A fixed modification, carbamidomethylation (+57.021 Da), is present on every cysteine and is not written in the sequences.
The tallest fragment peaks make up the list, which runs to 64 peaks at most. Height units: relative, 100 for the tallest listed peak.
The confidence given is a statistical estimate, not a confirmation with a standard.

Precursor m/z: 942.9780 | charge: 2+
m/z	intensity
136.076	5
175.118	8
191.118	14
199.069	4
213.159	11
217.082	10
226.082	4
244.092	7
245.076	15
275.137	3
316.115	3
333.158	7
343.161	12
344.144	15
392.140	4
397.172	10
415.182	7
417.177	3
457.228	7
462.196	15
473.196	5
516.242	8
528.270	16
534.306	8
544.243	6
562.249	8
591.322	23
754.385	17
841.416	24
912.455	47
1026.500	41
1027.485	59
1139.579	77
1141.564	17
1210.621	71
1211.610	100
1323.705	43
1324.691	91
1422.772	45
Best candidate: not identified

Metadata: The sample under study is from Flavobacterium johnsoniae. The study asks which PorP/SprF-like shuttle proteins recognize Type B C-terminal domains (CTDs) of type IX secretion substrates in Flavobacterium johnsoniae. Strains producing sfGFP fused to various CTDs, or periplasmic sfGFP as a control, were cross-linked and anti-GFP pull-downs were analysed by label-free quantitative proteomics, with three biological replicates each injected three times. Experimental condition: strain: CJ1827 (streptomycin-resistant derivative of ATCC 17061); material: cell lysate; medium: Casitone Yeast Extract (CYE); extract: anti-GFP co-immunoprecipitation after DSSO cross-linking. Digestion enzyme: trypsin. Tandem mass spectra were obtained on Q Exactive Plus. Peaks come from MaxQuant's processed lists, in which most multiply charged fragments are given as 1+.